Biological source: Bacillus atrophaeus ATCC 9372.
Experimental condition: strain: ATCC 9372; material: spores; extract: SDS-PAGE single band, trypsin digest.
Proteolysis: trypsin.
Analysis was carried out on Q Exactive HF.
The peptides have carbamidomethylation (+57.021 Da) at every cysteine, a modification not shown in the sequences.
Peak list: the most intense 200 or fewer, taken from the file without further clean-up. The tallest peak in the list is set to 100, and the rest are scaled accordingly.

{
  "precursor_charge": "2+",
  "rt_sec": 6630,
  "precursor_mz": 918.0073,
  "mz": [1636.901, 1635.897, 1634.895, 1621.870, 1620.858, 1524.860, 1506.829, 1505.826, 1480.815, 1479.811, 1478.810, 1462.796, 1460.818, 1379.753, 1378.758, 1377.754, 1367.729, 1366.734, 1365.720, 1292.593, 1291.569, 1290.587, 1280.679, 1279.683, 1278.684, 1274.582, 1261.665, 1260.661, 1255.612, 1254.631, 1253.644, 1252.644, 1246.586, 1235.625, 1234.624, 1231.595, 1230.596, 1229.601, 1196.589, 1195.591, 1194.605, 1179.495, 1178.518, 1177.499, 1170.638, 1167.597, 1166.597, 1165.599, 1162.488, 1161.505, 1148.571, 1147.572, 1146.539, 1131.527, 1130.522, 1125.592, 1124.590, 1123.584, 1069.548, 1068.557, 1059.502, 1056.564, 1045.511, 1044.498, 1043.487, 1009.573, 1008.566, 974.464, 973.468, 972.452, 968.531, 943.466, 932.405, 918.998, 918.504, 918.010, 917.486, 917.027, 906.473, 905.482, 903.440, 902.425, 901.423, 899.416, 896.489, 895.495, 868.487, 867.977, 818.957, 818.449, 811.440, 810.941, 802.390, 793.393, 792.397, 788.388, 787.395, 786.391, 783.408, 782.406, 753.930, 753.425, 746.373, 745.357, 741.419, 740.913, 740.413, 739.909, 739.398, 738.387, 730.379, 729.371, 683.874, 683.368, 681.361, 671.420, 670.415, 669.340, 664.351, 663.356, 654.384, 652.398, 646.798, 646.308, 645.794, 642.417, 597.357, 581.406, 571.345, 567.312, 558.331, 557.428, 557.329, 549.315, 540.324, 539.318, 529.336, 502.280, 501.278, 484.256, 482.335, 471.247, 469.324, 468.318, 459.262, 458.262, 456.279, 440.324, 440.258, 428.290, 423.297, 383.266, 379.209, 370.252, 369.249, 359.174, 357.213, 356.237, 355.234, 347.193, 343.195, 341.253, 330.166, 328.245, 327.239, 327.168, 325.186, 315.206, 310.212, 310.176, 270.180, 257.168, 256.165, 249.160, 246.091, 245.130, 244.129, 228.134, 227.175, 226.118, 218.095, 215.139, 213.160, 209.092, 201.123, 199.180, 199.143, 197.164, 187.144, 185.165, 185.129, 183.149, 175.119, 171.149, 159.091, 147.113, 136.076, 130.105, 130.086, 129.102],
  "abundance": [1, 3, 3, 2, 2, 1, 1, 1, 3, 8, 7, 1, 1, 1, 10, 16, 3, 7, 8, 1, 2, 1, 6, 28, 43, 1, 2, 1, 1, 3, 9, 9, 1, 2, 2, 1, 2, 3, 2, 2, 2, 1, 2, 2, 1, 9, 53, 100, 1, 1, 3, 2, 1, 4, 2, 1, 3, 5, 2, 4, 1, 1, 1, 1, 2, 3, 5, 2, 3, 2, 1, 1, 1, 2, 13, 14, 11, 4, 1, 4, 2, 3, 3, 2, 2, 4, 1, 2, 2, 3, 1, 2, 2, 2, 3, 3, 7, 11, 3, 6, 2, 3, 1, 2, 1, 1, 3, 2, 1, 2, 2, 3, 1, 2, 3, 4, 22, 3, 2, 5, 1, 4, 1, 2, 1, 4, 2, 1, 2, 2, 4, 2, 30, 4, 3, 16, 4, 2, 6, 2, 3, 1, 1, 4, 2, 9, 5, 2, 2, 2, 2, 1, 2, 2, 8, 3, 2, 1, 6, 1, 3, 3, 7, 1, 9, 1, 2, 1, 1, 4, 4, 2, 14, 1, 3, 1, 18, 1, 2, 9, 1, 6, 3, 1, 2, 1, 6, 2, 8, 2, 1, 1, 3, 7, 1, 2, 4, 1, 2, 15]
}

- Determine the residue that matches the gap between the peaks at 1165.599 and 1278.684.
  The spacing of 113.085 matches leucine or isoleucine (L/I), whose residue mass is 113.084.

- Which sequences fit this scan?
  TLDKVLPYLENGIGFR 99%

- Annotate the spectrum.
  y_10 1165.599
y_10 13C 1166.597
y_11 1278.684
b_5 557.329
y_11 13C 1279.683
b_6 670.415
internal DK 244.129
b_5-H2O 539.318
y_12 1377.754
prec(2+) 918.010
prec(2+) 13C 918.504
y_12 13C 1378.758
b_4 458.262
y_10 13C2 1167.597
a_2 187.144
b_3 330.166
y_11 13C2 1280.679
b_2 215.139
internal LDKV 456.279
y_6 663.356
a_6 642.417
b_6 13C 671.420
y_5 549.315
y_9 1068.557
y_8 905.482
b_6-H2O 652.398
a_5 529.336
b_5 13C 558.331
immonium Y 136.076
y_10-NH3 1148.571
b_5-H2O 13C 540.324
internal KVL 341.253
y_1 175.119
internal DKV 343.195
internal VL 213.160
y_7 792.397
y_13(2+) 753.425
y_14 1620.858
internal VL-CO 185.165
internal LDK 357.213
y_3 379.209
y_13(2+) 13C 753.930
y_14 13C 1621.870
y_14(2+) 810.941
prec(2+) 13C2 918.998
y_11-NH3 1261.665
b_4 13C 459.262
y_14(2+) 13C 811.440
y_11-H2O 1260.661
y_12 13C2 1379.753
internal VLP 310.212
internal GIG 228.134
internal DK 13C 245.130
Further peaks fit a co-eluting peptide: VVGVLIEDLLTNKEYK [z=2] - y_1 147.113, b_2 199.143, b_3 256.165, y_2 310.176, b_4 355.234, b_5 468.318, y_4 567.312, b_6 581.406, y_5 681.361, y_6 782.406, y_8 1008.566, y_10 1252.644, y_11 1365.720, y_12 1478.810, y_14 1634.895